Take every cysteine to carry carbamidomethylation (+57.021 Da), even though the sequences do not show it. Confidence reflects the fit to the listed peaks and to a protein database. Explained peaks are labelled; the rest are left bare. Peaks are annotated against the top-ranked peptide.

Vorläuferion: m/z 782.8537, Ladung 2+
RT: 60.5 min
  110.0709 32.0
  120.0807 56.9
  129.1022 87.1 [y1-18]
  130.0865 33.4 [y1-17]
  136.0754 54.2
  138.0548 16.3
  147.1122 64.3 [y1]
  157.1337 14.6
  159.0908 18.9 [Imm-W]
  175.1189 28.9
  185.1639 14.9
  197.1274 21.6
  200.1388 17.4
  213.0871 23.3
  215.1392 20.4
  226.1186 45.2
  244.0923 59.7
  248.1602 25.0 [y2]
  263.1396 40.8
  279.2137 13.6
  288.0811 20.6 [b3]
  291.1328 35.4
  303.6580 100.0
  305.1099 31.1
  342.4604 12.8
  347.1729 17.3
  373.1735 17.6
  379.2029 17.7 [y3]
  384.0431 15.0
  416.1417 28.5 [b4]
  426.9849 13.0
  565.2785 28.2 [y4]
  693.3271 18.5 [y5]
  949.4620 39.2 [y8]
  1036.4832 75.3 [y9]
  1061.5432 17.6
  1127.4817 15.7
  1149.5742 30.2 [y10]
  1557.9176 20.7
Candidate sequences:
* GDDQLSGAQQWMTK 99%
Modifications: none | Calculated mass: 1563.6988 Da | Mass error: -3.8 ppm | Bonds covered: 9 of 13 | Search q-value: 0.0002 | Precursor neutral mass: 1563.693 Da

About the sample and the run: Organisms in this study: Caenorhabditis elegans and Homo sapiens. Proteolytic enzyme: trypsin. Setup: Q Exactive HF, HCD.